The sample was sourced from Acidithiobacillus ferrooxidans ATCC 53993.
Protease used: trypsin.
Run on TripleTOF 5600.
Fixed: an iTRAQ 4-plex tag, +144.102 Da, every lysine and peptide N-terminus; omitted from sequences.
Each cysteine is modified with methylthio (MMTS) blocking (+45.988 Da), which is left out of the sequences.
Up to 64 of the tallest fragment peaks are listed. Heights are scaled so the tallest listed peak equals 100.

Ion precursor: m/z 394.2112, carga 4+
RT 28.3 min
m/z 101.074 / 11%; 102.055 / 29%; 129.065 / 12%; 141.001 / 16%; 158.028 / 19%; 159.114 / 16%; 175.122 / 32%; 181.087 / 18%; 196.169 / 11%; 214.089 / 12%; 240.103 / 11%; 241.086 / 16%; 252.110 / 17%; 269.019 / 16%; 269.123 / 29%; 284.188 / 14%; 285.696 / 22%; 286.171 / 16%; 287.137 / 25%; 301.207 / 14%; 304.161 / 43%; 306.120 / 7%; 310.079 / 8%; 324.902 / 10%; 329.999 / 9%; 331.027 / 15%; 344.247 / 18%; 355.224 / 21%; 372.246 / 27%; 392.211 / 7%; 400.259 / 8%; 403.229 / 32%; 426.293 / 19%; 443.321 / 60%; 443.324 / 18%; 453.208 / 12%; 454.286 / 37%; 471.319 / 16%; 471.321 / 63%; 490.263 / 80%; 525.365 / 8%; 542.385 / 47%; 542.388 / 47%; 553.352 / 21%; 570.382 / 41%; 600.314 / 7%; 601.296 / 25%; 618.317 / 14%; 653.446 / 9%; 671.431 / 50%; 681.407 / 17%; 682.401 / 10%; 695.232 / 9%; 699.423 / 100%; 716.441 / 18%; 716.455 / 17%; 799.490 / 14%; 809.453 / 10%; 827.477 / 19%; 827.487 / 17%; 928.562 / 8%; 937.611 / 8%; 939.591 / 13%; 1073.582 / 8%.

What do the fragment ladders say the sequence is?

The 4+ precursor at m/z 394.2112 corresponds to a neutral mass of 1572.816 Da.

y series (read from the C-terminus; start 19.018, water plus a proton):
y2 304.161: +285.143 = a gap that could be E + R, or V + W
y3 403.229: +99.068 = V
y4 490.263: +87.034 = S
y5 618.317: +128.054 = Q
Step from the last y ion to MH+: 955.51 = a stretch of undetermined residues

Here is the b series, read from the N-terminus and starting from a proton (1.007):
b1 301.207: +300.200 = R with the terminal +144.10
b2 372.246: +71.039 = A
b3 471.319: +99.073 = V
b4 570.382: +99.063 = V
b5 699.423: +129.041 = E
b6 827.487: +128.064 = Q

b 827.487 plus y 618.317 differs from the neutral mass plus two protons by 129.03 = E

From these steps alone: RAVVEQEQSV(285.143 Da).

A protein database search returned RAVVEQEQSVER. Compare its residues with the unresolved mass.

285.143: ER, 285.144 by calculation
The peptide's calculated mass is 1572.834 Da.

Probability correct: 0.99
Fragment annotation:
- y2, 304.161
- y3, 403.229
- y4, 490.263
- y5, 618.317
- b1, 301.207
- b2, 372.246
- b3, 471.319
- b4, 570.382
- b4^2+, 285.696
- b5, 699.423
- b6, 827.487
- y2-17, 287.137
- y5-18, 600.314
- y5-17, 601.296
- b2-17, 355.224
- b3-17, 454.286
- b4-17, 553.352
- b5-18, 681.407
- b5-17, 682.401
- a2, 344.247
- a3, 443.321
- a4, 542.388
- a5, 671.431
- a6, 799.490
- Imm-E, 102.055